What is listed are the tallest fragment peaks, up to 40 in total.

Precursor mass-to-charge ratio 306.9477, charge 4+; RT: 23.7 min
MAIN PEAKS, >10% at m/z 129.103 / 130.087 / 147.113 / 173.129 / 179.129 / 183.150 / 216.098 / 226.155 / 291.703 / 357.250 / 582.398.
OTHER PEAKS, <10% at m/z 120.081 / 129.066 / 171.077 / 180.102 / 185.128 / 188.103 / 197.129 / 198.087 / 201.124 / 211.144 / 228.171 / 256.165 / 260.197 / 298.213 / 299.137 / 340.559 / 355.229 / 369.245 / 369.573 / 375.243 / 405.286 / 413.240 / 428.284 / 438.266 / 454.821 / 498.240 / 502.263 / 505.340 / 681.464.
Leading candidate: TNTVKVPKPIK, 99%
Modified residues: none
Theoretical neutral mass: 1223.7602 Da
Error: +1.3 ppm
Backbone bonds with an ion: 9 of 10
Taxon: Homo sapiens
Measured neutral mass: 1223.762 Da
Order not fixed by the main ion series: P7-K8
Ions assigned:
129.103	y1-H2O
130.087	y1-NH3
147.113	y1
173.129	internal-TV-CO
179.129	y3 2+
183.150	internal-PI-CO
188.103	a2
197.129	internal-VP
198.087	b2-H2O
201.124	internal-TV
211.144	internal-PI
216.098	b2
226.155	internal-PK
228.171	internal-VK
260.197	y2
291.703	y5 2+
299.137	b3-H2O
357.250	y3
375.243	y10 3+
405.286	y7 2+
454.821	y8 2+
505.340	y9 2+
582.398	y5
681.464	y6

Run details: Material from Homo sapiens was analysed. Recorded for this sample: extract: whole proteome; method: triplex SILAC (light/medium/heavy), basic reversed-phase fractionation, Q Exactive; silac mix: light DMSO, medium lenalidomide 1 uM, heavy lenalidomide 10 uM; fraction: 11. The protein sample was treated with trypsin for digestion. Frag. method: HCD.